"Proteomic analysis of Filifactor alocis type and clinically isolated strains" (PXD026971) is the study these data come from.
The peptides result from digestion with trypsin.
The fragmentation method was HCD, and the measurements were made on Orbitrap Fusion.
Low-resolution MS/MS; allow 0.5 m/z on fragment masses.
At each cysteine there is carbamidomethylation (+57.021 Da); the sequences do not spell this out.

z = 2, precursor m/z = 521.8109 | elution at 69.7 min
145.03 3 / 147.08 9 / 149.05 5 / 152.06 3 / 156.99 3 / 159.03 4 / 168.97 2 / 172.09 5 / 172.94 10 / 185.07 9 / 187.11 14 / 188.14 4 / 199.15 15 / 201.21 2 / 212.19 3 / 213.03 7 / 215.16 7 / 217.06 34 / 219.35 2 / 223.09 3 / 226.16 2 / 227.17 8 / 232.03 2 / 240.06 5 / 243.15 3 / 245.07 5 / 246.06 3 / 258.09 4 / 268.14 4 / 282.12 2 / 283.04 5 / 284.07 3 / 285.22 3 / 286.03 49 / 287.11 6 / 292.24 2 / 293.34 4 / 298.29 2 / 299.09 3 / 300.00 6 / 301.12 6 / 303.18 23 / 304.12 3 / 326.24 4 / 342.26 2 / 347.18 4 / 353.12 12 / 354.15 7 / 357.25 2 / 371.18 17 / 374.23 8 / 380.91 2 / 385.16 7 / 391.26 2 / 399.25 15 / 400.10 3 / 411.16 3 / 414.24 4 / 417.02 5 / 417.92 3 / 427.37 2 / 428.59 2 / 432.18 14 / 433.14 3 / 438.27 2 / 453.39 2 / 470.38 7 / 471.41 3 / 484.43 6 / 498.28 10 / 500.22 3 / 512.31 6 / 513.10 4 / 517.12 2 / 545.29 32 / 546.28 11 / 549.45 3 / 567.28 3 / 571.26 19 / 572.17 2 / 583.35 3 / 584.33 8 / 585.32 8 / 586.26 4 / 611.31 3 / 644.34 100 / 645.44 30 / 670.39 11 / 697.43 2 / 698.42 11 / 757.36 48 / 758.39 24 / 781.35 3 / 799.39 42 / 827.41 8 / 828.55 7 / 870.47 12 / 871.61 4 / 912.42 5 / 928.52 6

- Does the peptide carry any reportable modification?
  No modification to report.

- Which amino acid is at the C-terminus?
  The residue is lysine (K).

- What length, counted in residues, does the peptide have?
  Residue count: 10.

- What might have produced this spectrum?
  GDLIVLEGVK, almost certain

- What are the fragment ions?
  a2: 145.03
y1: 147.08
b2: 172.94
a3: 258.09
b3-H2O: 268.14
b3: 286.03
y3: 303.18
a4: 371.18
b4: 399.25
b4 13C: 400.10
y4: 432.18
y4 13C: 433.14
b5: 498.28
y5: 545.29
y5 13C: 546.28
b6: 611.31
y6: 644.34
y6 13C: 645.44
y7: 757.36
y7 13C: 758.39
y8: 870.47
y8 13C: 871.61